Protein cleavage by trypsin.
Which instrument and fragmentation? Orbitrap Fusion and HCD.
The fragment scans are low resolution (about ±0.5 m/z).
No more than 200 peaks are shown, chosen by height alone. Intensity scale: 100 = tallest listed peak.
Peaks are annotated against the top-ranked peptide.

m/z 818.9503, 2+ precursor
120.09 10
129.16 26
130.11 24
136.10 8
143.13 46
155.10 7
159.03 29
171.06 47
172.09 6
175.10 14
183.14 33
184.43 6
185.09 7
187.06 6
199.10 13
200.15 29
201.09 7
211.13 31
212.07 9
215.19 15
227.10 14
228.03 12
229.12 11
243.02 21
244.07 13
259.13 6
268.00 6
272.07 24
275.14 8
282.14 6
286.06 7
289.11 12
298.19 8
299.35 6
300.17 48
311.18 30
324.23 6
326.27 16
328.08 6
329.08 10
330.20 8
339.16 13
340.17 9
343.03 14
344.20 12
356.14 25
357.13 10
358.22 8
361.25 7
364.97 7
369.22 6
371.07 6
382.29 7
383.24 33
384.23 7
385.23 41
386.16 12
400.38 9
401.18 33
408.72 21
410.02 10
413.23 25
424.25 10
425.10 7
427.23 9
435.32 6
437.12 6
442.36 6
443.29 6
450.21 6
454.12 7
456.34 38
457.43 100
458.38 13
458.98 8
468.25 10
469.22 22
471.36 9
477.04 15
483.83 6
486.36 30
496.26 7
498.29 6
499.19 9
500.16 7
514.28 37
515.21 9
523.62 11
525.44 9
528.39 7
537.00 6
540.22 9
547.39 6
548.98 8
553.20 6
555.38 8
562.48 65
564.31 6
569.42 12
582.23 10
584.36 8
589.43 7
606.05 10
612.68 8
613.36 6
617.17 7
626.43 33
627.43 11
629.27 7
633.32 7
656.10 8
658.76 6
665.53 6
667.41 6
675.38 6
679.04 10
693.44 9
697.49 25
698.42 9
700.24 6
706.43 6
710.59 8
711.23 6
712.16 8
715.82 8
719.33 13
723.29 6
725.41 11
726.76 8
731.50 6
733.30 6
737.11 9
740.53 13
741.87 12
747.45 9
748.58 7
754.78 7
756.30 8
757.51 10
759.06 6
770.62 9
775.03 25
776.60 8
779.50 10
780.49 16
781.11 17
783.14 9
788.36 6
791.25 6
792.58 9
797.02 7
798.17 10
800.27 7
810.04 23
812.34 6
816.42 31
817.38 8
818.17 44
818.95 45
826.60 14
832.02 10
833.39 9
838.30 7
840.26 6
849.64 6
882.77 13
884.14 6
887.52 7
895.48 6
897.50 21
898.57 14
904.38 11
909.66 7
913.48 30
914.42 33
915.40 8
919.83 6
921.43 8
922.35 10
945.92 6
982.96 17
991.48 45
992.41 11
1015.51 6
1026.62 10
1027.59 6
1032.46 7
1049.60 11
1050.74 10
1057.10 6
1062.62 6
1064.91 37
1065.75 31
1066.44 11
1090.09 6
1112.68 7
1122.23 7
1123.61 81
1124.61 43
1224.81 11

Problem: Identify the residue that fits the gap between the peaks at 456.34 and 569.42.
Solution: A residue mass of 113.08, that of leucine or isoleucine (L/I), matches the observed gap of 113.08.

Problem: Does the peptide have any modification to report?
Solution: No reportable modification.

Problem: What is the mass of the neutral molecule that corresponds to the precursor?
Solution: Using (m/z − 1.00728) × 2, the mass is 1635.886 Da.

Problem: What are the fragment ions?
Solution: y1 at 175.10; y3 at 385.23; y4 at 456.34; y5 at 569.42; y6 at 626.43; y7 at 697.49; y8 at 826.60; y9 at 897.50; y10 at 1026.62; y11 at 1123.61; y11++ at 562.48; b2 at 171.06; b3 at 300.17; b4 at 413.23; b5 at 514.28; b3-H2O at 282.14; b5-H2O at 496.26; a2 at 143.13; a3 at 272.07; parent-H2O++ at 810.04; y3 M+1 at 386.16; b5 M+1 at 515.21; y6 M+1 at 627.43; y7 M+1 at 698.42; y9 M+1 at 898.57; y10 M+1 at 1027.59; y11 M+1 at 1124.61

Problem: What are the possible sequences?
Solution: GLELTPEAEAGLAPLR, near certain, 99%

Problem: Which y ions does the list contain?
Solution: y1, y3, y4, y5, y6, y7, y8, y9, y10 and y11.

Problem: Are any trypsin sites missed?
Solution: It has none.

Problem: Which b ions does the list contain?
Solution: b2, b3, b4 and b5.